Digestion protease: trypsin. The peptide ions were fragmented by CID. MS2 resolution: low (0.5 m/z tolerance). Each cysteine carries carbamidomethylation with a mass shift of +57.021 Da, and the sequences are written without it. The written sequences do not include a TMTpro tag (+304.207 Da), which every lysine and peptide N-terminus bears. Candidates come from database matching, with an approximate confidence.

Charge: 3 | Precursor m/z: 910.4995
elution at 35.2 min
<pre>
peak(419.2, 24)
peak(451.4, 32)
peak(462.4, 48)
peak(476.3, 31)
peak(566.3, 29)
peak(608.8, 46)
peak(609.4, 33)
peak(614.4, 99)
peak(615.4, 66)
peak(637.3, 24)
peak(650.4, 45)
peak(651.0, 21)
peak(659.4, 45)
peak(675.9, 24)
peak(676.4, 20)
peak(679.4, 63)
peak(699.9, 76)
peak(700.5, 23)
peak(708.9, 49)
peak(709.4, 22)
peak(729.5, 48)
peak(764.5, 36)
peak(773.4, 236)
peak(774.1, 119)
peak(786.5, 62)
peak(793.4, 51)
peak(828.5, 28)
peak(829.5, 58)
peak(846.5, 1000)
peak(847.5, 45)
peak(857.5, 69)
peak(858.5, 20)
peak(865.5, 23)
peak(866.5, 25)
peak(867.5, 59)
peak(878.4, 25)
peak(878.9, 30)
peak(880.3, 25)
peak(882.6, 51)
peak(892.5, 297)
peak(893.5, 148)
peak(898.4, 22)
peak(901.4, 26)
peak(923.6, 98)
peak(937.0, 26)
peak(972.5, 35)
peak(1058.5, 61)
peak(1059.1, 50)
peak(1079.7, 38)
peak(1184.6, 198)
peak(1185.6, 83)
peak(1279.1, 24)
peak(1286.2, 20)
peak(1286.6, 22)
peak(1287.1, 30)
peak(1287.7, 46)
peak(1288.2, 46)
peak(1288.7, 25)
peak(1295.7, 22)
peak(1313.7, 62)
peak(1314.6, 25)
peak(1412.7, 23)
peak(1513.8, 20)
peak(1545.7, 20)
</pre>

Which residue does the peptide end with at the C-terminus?
K (lysine).

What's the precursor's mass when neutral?
Evaluating 3 × (m/z − 1.00728) gives 2728.477 Da.

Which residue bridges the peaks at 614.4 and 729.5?
The observed gap, 115.1, agrees with the residue mass of aspartate (D), 115.0.

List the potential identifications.
KADGVHTVEPTEAGDYK (0.99)

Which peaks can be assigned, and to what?
b9^2 (773.4), y8 (1184.6), y2 (614.4), b3 (923.6), y8 M+1 (1185.6), y5 (857.5), y9 (1313.7), y4 (786.5), b15^2 (1058.5), b8^2 (708.9), b3^2 (462.4), y3 (729.5), b5 (1079.7), b13^2 (972.5), y1 (451.4), b12^2 (937.0), y9 M+1 (1314.6), y10 (1412.7), y9-18 (1295.7), y11 (1513.8), y5 M+1 (858.5)

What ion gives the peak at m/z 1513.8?
The identity of the m/z 1513.8 peak is y11: the last 11 residues (TVEPTEAGDYK), charge 1+.

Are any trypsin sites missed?
Total missed: 1 (after K1).

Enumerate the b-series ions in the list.
b3, b5, b8, b9, b12, b13 and b15.